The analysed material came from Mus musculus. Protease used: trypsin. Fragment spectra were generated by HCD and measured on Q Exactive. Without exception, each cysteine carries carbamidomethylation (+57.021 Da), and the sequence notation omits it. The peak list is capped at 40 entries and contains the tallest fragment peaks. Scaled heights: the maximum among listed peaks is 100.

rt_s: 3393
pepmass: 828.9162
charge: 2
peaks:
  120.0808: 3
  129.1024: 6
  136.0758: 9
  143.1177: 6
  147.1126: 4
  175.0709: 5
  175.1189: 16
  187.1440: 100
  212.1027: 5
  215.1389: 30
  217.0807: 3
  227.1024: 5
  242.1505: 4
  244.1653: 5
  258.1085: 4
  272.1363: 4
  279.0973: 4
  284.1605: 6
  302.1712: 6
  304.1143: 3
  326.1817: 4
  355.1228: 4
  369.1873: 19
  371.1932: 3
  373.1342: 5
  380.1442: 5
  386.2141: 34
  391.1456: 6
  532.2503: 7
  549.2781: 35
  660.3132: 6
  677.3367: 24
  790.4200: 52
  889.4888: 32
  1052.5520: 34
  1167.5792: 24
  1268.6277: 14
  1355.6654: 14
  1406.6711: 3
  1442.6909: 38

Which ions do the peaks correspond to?
175.1189: y1, 386.2141: y3, 549.2781: y4, 677.3367: y5, 790.4200: y6, 889.4888: y7, 1052.5520: y8, 1167.5792: y9, 1268.6277: y10, 1355.6654: y11, 1442.6909: y12, 215.1389: b2, 302.1712: b3, 272.1363: y2-17, 369.1873: y3-17, 532.2503: y4-17, 660.3132: y5-17, 284.1605: b3-18, 371.1932: b4-18, 187.1440: a2, 175.0709: SS internal, 212.1027: PN internal, 217.0807: TD internal, 242.1505: LQ internal, 279.0973: DY internal, 304.1143: STD internal, 380.1442: TDY internal, 391.1456: SSTD internal, 136.0758: immonium Y

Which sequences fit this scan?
{"TLSSTDYVLQYPNR": 0.99}

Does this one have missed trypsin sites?
None present.

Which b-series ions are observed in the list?
b2 and b3.

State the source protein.
Renin-1 (Ren1, P06281), residues 340 to 353; number of other genes with the same peptide: 1.